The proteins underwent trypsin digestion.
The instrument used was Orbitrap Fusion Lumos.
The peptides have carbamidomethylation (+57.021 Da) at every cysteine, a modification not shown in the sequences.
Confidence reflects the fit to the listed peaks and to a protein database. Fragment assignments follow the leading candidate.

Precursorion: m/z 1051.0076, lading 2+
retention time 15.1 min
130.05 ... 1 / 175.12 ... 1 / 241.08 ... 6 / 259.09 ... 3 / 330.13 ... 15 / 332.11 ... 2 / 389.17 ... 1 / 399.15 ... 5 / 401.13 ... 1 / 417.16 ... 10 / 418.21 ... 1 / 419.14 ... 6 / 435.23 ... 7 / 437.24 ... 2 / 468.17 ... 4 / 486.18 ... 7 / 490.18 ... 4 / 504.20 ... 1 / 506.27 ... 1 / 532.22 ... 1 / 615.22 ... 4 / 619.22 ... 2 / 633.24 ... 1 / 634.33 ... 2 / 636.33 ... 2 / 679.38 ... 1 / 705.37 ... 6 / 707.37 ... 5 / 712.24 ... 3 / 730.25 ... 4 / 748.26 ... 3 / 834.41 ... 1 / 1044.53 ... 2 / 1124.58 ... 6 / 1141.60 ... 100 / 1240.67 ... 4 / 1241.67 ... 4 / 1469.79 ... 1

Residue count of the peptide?
Its length is 20 residues.

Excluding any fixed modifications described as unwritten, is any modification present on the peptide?
The answer is yes: acetylation on the N-terminus.

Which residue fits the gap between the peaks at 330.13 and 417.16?
The gap amounts to 87.03; the matching residue is serine (S) at residue mass 87.03.

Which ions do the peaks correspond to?
175.12 → y1 +R
435.23 → y3 +PY
506.27 → y4 +A
634.33 → y6 +GA
705.37 → y7 +A
834.41 → y8 +E
1044.53 → y10 +PL
1141.60 → y11 +P
1240.67 → y12 +V
130.05 → b1 +[Acetyl]-S
259.09 → b2 +E
330.13 → b3 +A
417.16 → b4 +S
504.20 → b5 +S
633.24 → b6 +E
748.26 → b7 +D
418.21 → y3-NH3
1124.58 → y11-NH3
241.08 → b2-H2O
399.15 → b4-H2O
486.18 → b5-H2O
615.22 → b6-H2O
730.25 → b7-H2O
389.17 → a4
332.11 → internal SED
419.14 → internal SSED
437.24 → internal PPLE

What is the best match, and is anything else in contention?
1. [Acetyl]-SEASSEDLVPPLEAGAAPYR: 0.99

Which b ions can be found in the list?
b1, b2, b3, b4, b5, b6 and b7.